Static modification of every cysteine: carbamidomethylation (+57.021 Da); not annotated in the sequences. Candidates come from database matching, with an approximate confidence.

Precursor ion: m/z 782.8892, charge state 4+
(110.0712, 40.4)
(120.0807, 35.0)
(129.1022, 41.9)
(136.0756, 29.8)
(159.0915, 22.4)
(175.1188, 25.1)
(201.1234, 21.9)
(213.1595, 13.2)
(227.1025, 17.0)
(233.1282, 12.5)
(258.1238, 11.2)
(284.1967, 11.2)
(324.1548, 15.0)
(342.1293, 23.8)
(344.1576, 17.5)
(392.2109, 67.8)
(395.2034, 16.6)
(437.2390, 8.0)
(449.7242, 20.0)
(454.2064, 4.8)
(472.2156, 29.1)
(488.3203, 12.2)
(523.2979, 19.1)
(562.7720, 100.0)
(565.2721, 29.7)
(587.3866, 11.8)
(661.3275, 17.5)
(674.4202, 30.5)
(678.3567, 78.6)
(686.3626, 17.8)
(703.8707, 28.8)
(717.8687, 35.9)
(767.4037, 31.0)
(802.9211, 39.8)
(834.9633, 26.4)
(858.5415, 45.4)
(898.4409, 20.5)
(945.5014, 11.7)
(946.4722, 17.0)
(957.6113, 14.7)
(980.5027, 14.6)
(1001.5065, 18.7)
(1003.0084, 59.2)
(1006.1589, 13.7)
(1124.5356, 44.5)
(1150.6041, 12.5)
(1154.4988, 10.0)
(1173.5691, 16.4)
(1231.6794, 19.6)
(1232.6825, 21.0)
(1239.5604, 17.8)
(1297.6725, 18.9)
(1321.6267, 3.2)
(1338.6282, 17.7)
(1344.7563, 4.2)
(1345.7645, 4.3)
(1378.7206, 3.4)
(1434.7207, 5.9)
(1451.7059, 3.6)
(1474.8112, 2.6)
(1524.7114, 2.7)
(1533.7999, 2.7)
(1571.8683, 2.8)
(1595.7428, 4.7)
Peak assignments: 562.77 y9 2+, 392.21 y6 2+, 1003.01 b17 2+, 1124.54 y9, 110.07 immonium H, 802.92 b14 2+, 717.87 b12 2+, 120.08 immonium F, 767.40 b13 2+, 136.08 immonium Y, 472.22 internal AWVD, 175.12 y1, 342.13 internal DPE, 159.09 immonium W, 898.44 y7, 449.72 y7 2+, 523.30 y4, 1297.67 b11, 686.36 y5, 1239.56 y10, 1338.63 y11, 227.10 internal PE, 395.20 y3, 1173.57 b20 2+, 1150.60 b10, 945.50 b16 2+, 258.12 internal AW, 284.20 b3, 1434.72 b12, 1595.74 y13, 1524.71 y12, 1533.80 b13
Putative peptide: IGLAEEIRHMFHVAWVDPEDPYKGYR (0.99)
Theoretical neutral mass: 3127.5338 Da
Precursor mass error: -2.0 ppm
Matched intensity: 59%
Bonds covered: 15 of 25
Protein's organism: Homo sapiens

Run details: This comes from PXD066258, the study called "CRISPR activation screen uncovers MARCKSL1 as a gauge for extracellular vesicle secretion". The analysed material came from Homo sapiens. Proteolytic enzyme: trypsin. The technique used to fragment the peptides was HCD.